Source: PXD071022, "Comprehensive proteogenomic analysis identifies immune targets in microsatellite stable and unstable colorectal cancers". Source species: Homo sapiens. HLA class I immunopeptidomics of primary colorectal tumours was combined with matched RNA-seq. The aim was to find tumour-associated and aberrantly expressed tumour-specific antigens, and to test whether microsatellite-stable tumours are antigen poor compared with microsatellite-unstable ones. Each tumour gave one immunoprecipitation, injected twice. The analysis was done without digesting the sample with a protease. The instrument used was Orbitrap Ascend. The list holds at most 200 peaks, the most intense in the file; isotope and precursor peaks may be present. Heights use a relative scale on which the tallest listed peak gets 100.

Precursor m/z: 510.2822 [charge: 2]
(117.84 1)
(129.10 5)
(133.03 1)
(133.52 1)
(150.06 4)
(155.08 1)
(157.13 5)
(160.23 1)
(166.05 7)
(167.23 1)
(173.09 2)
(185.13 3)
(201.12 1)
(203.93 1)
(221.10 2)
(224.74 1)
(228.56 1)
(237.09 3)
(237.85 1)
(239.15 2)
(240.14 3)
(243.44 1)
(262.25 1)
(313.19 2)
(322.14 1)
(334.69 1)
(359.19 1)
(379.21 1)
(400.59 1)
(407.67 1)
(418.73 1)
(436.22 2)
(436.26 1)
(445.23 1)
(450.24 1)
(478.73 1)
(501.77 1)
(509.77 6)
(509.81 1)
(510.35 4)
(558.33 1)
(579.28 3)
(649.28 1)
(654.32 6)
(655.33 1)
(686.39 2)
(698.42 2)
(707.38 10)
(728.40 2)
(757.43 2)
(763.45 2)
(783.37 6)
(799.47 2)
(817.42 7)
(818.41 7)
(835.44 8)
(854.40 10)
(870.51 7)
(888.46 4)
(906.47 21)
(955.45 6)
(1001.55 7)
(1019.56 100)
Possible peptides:
1. LAQKEKTAM	99%
Modified residues: none | Chemical formula: C43H78N12O14S | Precursor mass error: +1.7 ppm | Explained intensity: 64% | Backbone bonds with an ion: 8 of 8 | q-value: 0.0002 | Protein's organism: Homo sapiens | Precursor neutral mass: 1018.550 Da
Peak labels: [(150.06, "y1"), (157.13, "a2"), (185.13, "b2"), (221.10, "y2"), (313.19, "b3"), (322.14, "y3"), (450.24, "y4"), (501.77, "precursor-17^2"), (579.28, "y5"), (698.42, "b6"), (707.38, "y6"), (799.47, "b7"), (817.42, "y7-18"), (835.44, "y7"), (870.51, "b8"), (888.46, "y8-18"), (906.47, "y8"), (1019.56, "precursor")]